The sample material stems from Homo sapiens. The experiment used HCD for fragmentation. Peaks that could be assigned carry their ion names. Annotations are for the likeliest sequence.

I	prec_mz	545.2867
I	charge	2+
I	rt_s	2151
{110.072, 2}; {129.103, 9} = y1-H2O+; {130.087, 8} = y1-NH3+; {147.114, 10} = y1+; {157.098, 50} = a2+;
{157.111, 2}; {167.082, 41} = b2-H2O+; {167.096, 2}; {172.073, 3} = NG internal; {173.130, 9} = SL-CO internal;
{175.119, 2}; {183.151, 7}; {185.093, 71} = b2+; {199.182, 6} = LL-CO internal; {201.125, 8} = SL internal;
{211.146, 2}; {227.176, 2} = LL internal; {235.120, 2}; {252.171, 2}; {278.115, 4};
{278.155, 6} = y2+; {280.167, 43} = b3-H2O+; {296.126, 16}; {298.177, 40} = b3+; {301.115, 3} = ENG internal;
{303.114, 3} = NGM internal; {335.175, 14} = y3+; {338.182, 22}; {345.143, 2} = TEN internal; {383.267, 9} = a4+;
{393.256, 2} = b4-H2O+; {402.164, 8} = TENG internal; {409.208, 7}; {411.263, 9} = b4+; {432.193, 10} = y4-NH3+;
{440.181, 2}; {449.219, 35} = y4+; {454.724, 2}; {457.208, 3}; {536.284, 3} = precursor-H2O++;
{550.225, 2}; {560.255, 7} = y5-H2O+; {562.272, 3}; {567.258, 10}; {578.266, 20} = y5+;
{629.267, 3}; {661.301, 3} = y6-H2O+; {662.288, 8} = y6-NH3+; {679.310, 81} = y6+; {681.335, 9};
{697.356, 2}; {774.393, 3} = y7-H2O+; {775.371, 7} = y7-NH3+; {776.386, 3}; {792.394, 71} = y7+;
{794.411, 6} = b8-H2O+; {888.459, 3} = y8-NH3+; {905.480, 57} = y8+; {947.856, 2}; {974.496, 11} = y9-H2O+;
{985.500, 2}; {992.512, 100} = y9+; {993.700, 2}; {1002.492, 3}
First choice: PSLLTENGMK, very high
PTMs: none
Calculated monoisotopic mass: 1088.5536 Da
Explained intensity: 87%
Residues the ladder does not order: none